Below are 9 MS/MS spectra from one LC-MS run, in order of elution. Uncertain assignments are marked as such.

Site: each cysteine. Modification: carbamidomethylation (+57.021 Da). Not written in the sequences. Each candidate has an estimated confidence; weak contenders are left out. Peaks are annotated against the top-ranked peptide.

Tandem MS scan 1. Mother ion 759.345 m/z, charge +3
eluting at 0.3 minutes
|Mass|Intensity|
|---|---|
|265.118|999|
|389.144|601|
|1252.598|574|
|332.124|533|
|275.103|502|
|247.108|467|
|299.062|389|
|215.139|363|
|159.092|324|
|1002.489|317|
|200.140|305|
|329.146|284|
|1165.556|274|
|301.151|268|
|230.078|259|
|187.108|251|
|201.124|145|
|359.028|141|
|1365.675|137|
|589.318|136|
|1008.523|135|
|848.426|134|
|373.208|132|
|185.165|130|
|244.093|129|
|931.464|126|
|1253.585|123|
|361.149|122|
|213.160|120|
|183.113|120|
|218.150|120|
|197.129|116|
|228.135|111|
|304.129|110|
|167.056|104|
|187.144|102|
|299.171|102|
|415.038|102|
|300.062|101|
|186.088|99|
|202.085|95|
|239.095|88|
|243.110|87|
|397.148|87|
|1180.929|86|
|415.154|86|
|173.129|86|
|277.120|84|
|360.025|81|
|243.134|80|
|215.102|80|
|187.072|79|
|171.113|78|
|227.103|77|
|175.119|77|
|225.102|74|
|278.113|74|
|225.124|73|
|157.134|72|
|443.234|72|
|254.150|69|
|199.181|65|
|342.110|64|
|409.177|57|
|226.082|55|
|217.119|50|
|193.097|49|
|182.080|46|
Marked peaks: -
Leading candidate: no reliable match

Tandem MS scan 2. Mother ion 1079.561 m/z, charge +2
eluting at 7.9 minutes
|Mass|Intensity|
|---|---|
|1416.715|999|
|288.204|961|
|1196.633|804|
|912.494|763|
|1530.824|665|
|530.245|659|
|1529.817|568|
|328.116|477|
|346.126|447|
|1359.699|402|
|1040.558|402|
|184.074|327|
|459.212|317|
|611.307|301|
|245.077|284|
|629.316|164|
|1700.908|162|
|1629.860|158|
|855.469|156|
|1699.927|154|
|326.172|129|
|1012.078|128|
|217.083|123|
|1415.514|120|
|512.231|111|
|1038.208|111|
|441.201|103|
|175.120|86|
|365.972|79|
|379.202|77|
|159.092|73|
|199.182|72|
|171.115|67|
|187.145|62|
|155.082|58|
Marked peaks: {"y(14)": 1416.715, "y(2)": 288.204, "y(12)": 1196.633, "y(9)": 912.494, "y(15) isotope": 1530.824, "b(5)": 530.245, "y(15)": 1529.817, "b(3)-H2O": 328.116, "b(3)": 346.126, "y(13)": 1359.699, "y(10)": 1040.558, "b(4)": 459.212, "b(6)-H2O": 611.307, "b(2)": 245.077, "b(6)": 629.316, "y(8)": 855.469, "y(17)": 1699.927, "a(2)": 217.083, "b(5)-H2O": 512.231, "b(4)-H2O": 441.201, "y(1)": 175.120, "AV internal": 171.115, "GP internal": 155.082}
Leading candidate: DETIAVIGYGVQGPGQGLDLR
Probability: 0.99
Other candidates: none in contention
Formula: C94H152N26O32

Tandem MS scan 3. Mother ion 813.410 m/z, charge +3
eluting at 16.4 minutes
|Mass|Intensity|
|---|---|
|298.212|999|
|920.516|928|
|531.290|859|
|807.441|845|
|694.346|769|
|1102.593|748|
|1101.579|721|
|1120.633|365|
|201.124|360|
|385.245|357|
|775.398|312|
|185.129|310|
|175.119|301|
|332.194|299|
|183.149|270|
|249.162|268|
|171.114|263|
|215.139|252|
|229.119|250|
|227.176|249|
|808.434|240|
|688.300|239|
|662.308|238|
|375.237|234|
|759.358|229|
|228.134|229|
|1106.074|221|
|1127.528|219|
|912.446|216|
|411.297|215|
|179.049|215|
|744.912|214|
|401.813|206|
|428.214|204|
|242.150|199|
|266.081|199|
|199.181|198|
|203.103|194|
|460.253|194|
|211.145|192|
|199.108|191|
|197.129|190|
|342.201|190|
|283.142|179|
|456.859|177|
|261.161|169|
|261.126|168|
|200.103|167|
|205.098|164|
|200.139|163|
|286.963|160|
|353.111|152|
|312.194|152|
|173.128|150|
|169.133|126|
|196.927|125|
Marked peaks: -
Leading candidate: no confident match

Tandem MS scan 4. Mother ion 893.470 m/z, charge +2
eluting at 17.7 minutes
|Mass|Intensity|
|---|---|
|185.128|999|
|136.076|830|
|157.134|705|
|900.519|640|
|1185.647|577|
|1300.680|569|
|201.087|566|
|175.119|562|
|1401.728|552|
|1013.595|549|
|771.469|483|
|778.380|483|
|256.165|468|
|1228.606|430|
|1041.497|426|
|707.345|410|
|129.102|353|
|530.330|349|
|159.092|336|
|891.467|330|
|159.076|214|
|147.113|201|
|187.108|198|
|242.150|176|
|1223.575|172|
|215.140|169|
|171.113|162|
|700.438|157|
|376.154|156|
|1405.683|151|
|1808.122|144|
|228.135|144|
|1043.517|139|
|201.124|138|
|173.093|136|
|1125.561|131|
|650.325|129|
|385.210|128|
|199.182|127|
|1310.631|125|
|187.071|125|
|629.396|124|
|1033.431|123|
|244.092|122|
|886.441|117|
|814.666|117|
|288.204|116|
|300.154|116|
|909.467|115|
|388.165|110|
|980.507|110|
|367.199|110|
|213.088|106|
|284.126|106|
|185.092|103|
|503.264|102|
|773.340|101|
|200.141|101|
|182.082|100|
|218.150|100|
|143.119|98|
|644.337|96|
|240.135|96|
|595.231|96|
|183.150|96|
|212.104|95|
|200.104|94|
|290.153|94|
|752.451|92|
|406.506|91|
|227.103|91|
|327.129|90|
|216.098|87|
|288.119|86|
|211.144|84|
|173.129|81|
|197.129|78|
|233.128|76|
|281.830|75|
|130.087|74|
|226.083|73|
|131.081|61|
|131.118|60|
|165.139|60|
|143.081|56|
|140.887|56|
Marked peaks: {"b(2)": 185.128, "a(2)": 157.134, "y(8)": 900.519, "y(11)": 1185.647, "y(12)": 1300.680, "y(1)": 175.119, "y(13)": 1401.728, "y(9)": 1013.595, "y(7)": 771.469, "b(3)": 256.165, "y(4)": 530.330, "AAV internal": 242.150, "y(6)": 700.438, "b(4)": 385.210, "y(5)": 629.396, "y(2)": 288.204, "AVE internal": 300.154, "b(4)-H2O": 367.199, "b(8)": 773.340}
Leading candidate: ALAETDGDIEAAVEILR
Probability: 0.99
Other candidates: none in contention
Formula: C76H128N20O29

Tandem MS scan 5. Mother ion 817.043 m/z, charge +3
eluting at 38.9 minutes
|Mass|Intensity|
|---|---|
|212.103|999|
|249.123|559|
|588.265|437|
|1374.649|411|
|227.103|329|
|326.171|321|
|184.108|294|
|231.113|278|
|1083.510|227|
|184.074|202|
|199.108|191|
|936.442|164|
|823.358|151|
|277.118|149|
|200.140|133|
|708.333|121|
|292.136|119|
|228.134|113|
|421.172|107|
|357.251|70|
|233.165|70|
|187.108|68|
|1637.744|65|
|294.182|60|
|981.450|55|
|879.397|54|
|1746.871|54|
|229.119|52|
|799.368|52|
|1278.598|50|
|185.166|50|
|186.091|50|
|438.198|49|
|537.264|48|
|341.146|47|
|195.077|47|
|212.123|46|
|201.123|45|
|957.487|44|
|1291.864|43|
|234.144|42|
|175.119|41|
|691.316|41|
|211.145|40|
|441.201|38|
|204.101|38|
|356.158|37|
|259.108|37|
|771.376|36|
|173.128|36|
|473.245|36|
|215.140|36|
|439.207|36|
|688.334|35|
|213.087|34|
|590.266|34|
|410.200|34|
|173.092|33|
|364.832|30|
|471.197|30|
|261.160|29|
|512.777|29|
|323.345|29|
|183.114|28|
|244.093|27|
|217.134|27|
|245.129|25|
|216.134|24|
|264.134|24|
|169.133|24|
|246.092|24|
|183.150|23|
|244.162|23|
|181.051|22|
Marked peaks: {"a(2)": 249.123, "PEVFD internal": 588.265, "y(12)": 1374.649, "PEV internal": 326.171, "y(9)": 1083.510, "y(8)": 936.442, "y(7)": 823.358, "b(2)": 277.118, "y(6)": 708.333, "y(2)": 294.182, "y(17)++": 981.450, "PNPE internal": 438.198, "PNPEV internal": 537.264, "NPE internal": 341.146, "b(3)-H2O": 356.158, "b(2)-H2O": 259.108, "PGHF internal": 439.207}
Leading candidate: EFPNPEVFDPGHFLDENGNFK
Probability: 0.90
Other candidates: none in contention
Formula: C113H153N27O35

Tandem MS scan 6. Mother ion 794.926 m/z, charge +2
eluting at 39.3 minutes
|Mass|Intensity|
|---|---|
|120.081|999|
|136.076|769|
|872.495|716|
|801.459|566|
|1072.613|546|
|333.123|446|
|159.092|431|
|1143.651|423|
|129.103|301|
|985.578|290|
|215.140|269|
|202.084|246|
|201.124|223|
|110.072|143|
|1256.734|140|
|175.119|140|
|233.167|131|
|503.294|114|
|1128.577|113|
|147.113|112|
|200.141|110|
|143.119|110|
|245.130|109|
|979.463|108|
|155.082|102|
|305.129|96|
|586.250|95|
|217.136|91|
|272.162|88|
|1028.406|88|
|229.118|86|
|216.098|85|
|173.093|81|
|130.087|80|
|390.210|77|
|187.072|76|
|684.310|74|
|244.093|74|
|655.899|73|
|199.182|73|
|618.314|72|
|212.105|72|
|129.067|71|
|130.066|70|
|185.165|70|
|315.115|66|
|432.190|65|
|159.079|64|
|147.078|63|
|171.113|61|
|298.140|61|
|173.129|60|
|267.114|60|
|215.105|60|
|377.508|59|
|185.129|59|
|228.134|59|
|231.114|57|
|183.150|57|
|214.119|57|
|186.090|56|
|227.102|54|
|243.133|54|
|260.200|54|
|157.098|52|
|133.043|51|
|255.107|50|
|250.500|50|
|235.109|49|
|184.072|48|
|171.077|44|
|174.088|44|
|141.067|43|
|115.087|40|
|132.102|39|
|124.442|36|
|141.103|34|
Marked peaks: {"y(8)": 872.495, "y(7)": 801.459, "y(10)": 1072.613, "b(3)": 333.123, "y(11)": 1143.651, "y(9)": 985.578, "y(12)": 1256.734, "y(1)": 175.119, "y(4)": 503.294, "a(3)": 305.129, "LAS internal": 272.162, "y(3)": 390.210, "b(3)-H2O": 315.115, "b(2)": 186.090}
Leading candidate: NAM[Oxidation]LASIAGQILTNR
Probability: 0.99
Other candidates: none in contention
Formula: C66H117N21O22S

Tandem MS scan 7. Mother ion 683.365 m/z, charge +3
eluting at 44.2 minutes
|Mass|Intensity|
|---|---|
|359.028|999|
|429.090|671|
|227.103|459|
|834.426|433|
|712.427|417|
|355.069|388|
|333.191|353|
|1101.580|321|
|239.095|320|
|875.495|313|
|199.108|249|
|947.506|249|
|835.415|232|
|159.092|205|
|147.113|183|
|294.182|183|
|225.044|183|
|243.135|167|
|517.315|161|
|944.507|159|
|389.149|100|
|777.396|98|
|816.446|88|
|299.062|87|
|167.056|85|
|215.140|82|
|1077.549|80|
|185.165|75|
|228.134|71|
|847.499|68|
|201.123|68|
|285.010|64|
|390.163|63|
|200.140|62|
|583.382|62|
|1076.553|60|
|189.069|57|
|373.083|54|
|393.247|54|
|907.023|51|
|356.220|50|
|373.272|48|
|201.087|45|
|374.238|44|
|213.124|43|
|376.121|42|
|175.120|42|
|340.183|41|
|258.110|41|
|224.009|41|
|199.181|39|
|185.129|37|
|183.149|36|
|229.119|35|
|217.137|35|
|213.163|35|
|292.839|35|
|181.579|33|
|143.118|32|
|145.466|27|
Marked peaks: {"y(7)": 834.426, "b(6)": 712.427, "y(2)": 333.191, "b(9)": 1101.580, "b(7)": 875.495, "y(8)": 947.506, "Imm-W": 159.092, "y(1)": 147.113, "y(4)": 517.315, "GMEA internal": 389.149, "y(6)": 777.396, "y(9) isotope": 1077.549, "a(7)": 847.499, "b(5)": 583.382, "y(9)": 1076.553, "ELL internal": 356.220, "b(3)-NH3": 340.183}
Leading candidate: KVELLEYPELGMEAIWK
Probability: 0.99
Other candidates: none in contention
Formula: C96H150N20O27S

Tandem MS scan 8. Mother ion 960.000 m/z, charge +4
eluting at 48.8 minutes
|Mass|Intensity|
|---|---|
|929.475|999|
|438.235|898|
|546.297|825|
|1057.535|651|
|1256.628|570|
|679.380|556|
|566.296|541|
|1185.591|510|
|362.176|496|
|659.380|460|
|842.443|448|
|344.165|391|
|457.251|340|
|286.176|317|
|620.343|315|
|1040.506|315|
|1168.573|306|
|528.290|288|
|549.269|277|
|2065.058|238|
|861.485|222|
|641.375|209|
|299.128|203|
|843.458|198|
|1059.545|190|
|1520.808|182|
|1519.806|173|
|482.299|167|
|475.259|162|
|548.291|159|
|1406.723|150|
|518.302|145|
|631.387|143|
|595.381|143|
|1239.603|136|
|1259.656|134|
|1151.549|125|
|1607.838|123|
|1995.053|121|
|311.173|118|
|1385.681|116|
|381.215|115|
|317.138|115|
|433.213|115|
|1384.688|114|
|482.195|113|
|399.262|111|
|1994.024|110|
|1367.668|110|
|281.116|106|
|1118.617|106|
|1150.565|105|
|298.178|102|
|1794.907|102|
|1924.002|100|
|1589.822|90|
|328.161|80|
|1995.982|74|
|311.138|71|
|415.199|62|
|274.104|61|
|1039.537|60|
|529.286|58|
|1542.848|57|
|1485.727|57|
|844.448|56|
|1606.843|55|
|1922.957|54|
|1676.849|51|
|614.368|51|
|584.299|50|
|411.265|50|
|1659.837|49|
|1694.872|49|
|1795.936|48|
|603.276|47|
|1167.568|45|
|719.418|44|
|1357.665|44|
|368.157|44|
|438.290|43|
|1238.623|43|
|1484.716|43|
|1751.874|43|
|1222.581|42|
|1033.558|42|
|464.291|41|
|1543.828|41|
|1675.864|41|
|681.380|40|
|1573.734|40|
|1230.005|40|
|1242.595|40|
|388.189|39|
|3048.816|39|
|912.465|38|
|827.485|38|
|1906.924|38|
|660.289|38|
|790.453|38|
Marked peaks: {"y(8)": 929.475, "y(4)": 438.235, "b(5)": 546.297, "y(9)": 1057.535, "y(11)": 1256.628, "y(6)": 679.380, "y(5)": 566.296, "y(10)": 1185.591, "b(3)": 362.176, "b(6)": 659.380, "y(7)": 842.443, "b(3)-H2O": 344.165, "b(4)-H2O": 457.251, "TLA internal": 286.176, "y(9)-NH3": 1040.506, "y(10)-NH3": 1168.573, "b(5)-H2O": 528.290, "y(5)-NH3": 549.269, "b(6)-H2O": 641.375, "b(5)-CH4SO": 482.299, "b(4)": 475.259, "a(5)": 518.302, "a(6)": 631.387, "b(6)-CH4SO": 595.381, "y(11)-NH3": 1239.603, "PVN internal": 311.173, "y(12) isotope": 1385.681, "y(3)": 381.215, "y(12)": 1384.688, "ITLA internal": 399.262, "y(12)-NH3": 1367.668, "b(3)-CH4SO": 298.178, "QAQ internal": 328.161, "y(13)": 1485.727, "y(10)-H2O++": 584.299, "y(11)-H2O": 1238.623}
Leading candidate: M[Oxidation]ITLAIPVNKPGRFESFFLSSTQAQQSYLQGFSK
Probability: 0.90
Other candidates: none in contention
Formula: C175H270N44O51S

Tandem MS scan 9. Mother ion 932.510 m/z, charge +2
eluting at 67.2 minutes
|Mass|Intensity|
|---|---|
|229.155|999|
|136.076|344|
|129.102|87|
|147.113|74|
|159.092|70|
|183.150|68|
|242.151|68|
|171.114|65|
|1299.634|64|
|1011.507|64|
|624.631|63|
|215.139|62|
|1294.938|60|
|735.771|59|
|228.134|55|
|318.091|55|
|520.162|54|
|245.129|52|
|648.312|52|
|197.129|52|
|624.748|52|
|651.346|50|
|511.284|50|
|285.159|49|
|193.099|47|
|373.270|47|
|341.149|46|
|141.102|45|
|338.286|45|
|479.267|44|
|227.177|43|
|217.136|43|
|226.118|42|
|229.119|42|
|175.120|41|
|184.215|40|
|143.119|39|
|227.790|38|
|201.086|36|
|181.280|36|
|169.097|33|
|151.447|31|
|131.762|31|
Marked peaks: -
Leading candidate: unassigned

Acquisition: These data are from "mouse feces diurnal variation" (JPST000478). Sample details: organism: Mus musculus; material: feces. The proteins had been digested by trypsin. Acquisition was done on Q Exactive.